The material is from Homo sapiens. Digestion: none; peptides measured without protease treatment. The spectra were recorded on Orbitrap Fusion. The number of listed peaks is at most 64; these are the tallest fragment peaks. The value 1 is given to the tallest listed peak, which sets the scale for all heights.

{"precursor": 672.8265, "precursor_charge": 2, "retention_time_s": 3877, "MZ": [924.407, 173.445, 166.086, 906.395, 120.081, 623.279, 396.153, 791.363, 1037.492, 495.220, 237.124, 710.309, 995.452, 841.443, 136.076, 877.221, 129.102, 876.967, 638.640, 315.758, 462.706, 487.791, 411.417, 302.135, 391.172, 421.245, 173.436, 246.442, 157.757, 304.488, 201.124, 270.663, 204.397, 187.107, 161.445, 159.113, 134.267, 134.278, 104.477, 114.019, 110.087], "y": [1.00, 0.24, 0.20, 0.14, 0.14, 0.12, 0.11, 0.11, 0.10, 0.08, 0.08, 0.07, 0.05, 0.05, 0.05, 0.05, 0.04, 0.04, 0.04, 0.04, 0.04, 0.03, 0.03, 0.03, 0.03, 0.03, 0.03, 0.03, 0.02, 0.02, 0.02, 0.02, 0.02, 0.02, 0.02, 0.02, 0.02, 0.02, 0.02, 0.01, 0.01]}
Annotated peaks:
- 166.09: y1
- 237.12: y2
- 421.25: y4
- 396.15: b3
- 495.22: b4
- 623.28: b5
- 710.31: b6
- 924.41: b8
- 462.71: b8 2+
- 1037.49: b9
- 791.36: b7-H2O
- 906.40: b8-H2O
- 159.11: internal SV-CO
- 187.11: internal SV
- 302.14: internal SVD
- 120.08: immonium F
Peptide: EEHVQSVDIAAF (confidence 99%)
Calculated mass: 1343.6357 Da | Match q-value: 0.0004 | Source protein: Elongation factor 1-delta (EEF1D, P29692) | Residues: 267-278 | Observed mass: 1343.638 Da